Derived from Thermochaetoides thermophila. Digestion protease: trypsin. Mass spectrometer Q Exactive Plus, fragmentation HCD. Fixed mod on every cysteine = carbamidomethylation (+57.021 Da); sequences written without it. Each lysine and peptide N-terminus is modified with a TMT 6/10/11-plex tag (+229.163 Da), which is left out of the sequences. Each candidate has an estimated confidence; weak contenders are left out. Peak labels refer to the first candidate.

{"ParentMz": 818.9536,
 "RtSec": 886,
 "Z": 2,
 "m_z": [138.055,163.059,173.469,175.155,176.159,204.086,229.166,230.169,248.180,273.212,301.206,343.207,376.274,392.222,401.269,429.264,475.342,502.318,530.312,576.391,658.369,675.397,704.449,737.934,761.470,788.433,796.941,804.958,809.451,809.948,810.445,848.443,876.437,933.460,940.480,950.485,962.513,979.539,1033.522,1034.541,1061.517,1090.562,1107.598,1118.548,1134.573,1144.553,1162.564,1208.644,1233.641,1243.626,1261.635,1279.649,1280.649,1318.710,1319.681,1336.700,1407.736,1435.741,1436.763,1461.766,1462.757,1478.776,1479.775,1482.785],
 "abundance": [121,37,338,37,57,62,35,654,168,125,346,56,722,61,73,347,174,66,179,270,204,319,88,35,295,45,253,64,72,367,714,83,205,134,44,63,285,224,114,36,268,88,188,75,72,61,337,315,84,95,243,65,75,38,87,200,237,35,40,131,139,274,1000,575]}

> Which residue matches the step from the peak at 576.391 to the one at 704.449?
The spacing comes out at 128.058. That corresponds to glutamine (Q), residue mass 128.059.

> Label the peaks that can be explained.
{"376.274": "y1", "475.342": "y2", "576.391": "y3", "704.449": "y4", "761.470": "y5", "979.539": "y6", "1107.598": "y7", "1208.644": "y8", "1336.700": "y9", "301.206": "b1", "429.264": "b2", "530.312": "b3", "658.369": "b4", "876.437": "b5", "933.460": "b6", "1061.517": "b7", "1162.564": "b8", "1261.635": "b9", "962.513": "y6-NH3", "1090.562": "y7-NH3", "1319.681": "y9-NH3", "1144.553": "b8-H2O", "1243.626": "b9-H2O", "273.212": "a1", "401.269": "a2", "502.318": "a3", "848.443": "a5", "1033.522": "a7", "1134.573": "a8", "1233.641": "a9", "809.948": "parent-H2O 2+", "810.445": "parent-NH3 2+", "230.169": "tag ion"}

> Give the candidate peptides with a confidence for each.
{"AQTQW[Dioxidation]GQTVK": "90%"}

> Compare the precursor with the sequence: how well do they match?
The m/z should be 818.9566 in theory, so the error is -3.6 ppm.

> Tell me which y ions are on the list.
y1, y2, y3, y4, y5, y6, y7, y8 and y9.

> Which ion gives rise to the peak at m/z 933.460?
The ion observed at m/z 933.460 is b6. It represents the first 6 residues (AQTQWG), charge 1+.

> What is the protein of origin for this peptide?
Glucoamylase (CTHT_0002240, G0RZA2, Chaetomium thermophilum), residues 573 to 582.